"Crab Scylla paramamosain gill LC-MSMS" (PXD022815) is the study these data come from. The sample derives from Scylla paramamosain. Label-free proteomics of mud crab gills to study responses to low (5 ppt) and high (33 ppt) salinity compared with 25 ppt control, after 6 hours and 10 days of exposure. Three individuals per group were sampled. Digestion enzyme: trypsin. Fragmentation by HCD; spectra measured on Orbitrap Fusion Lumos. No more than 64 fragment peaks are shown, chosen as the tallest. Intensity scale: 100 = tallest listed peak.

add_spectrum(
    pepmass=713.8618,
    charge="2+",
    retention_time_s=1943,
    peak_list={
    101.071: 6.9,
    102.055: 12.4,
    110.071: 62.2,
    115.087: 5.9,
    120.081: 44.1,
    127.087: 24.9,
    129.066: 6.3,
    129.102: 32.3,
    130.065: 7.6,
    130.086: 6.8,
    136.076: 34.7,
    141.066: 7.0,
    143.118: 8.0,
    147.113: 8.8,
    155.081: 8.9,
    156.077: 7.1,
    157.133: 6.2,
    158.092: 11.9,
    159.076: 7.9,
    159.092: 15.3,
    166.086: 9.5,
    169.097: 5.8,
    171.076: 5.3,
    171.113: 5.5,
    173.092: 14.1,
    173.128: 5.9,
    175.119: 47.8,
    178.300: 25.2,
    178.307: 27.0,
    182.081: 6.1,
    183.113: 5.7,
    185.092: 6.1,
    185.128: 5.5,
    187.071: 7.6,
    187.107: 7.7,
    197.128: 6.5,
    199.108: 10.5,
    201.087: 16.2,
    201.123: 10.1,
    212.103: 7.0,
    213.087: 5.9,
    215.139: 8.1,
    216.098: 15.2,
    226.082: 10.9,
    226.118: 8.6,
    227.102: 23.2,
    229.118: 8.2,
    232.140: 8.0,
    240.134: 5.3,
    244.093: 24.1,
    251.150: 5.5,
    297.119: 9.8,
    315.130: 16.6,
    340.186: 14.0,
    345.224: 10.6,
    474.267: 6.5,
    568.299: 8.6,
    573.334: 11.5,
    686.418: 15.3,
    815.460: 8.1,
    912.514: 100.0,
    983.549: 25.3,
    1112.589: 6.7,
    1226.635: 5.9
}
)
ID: AENEAPEIVEIGR
Chance of being right: 99%
Modifications: none | Molecular formula: C60H99N17O23 | Theoretical neutral mass: 1425.7100 Da | Mass error: -0.6 ppm | Share of listed intensity explained: 38% | Bonds covered: 11 of 12 | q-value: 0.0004 | Protein match: D-aminoacyl-tRNA deacylase (O3P69_003462, A0AAW0UKK5) | Position in protein: 199-211 | Taxon: Scylla paramamosain | Precursor neutral mass: 1425.709 Da
Fragment matches: 102.055 imm. E, 158.092 y1-NH3, 173.092 a2, 175.119 y1, 201.087 b2, 232.140 y2, 297.119 b3-H2O, 315.130 b3, 340.186 int. PEI, 345.224 y3, 474.267 y4, 568.299 int. PEIVE, 573.334 y5, 686.418 y6, 815.460 y7, 912.514 y8, 983.549 y9, 1112.589 y10, 1226.635 y11